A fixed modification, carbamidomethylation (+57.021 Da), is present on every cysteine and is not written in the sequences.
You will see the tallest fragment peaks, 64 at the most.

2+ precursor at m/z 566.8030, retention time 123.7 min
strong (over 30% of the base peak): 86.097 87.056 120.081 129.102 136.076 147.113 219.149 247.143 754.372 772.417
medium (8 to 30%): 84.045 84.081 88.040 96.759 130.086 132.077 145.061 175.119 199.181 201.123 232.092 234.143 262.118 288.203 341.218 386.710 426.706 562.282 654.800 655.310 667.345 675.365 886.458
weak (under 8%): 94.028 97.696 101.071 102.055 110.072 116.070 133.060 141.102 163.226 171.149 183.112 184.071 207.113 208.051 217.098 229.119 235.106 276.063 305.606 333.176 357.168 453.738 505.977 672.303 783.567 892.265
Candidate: VFNPITQGEK
ID confidence: 0.99
Competing matches: nothing close
Modifications: none
Theoretical neutral mass: 1131.5924 Da
Intensity explained: 62%
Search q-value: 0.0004
Order not fixed by the main ion series: V1-F2, T6-Q7, G8-E9
Assigned peaks: E-H2O immonium at 84.045, K-NH3 immonium at 84.081, L/I immonium at 86.097, N immonium at 87.056, Q immonium at 101.071, E immonium at 102.055, F immonium at 120.081, y(1)-H2O at 129.102, y(1)-NH3 at 130.086, y(1) at 147.113, a(2) at 219.149, b(2) at 247.143, internal FN at 262.118, y(3) at 333.176, y(7)^2+ at 386.710, y(5) at 562.282, y(6) at 675.365, y(7) at 772.417, y(8) at 886.458

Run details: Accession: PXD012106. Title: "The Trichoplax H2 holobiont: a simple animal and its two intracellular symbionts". In terms of species, the sample is from Trichoplax sp. H2. The peptides result from digestion with trypsin. Acquisition details: instrument Q Exactive, fragmentation HCD.